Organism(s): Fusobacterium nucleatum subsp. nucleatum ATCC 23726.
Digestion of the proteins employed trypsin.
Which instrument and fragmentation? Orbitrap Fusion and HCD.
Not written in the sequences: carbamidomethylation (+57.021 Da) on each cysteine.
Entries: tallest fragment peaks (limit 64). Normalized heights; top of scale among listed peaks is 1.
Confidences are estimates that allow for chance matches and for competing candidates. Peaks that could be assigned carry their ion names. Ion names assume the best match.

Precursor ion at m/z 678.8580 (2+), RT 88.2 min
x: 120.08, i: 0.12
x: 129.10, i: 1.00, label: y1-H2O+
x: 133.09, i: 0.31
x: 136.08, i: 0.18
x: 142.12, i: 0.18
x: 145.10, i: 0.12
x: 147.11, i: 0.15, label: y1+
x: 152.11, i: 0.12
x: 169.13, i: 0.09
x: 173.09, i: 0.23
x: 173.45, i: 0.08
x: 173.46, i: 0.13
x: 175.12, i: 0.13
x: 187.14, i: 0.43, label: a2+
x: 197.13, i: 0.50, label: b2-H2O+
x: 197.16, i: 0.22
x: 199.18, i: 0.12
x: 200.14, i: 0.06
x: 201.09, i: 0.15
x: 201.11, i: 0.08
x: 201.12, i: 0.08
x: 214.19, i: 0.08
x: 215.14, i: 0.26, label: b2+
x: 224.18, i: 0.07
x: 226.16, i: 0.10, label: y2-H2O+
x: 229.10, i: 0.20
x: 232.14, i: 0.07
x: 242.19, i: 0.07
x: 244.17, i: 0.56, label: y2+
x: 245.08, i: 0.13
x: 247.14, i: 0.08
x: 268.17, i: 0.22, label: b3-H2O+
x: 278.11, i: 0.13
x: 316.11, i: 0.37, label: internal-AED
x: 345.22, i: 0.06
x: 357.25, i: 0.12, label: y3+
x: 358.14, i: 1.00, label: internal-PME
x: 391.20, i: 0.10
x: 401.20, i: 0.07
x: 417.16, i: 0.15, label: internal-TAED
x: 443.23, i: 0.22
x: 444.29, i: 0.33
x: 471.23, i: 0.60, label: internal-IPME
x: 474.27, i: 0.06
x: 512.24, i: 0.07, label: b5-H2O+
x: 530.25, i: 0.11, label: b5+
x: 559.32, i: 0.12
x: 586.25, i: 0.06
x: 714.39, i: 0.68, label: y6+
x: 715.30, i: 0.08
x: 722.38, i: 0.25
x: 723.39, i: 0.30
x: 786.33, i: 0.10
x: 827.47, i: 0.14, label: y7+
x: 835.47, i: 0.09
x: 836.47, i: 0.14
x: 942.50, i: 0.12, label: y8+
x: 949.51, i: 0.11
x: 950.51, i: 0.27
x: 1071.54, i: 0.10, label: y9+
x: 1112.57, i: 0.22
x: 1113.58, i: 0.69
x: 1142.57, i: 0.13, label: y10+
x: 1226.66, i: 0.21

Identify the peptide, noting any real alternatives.
1) LTAEDIPMEIPK (0.99)
Probable co-eluting peptide: KIYNIYDVIGR (2+, m/z 677.38): y1+ = 175.12; y2+ = 232.14; b2+ = 242.19; y3+ = 345.22; y4+ = 444.29; y5+ = 559.32; y6+ = 722.38; y7+ = 835.47; y8+ = 949.51; y9+ = 1112.57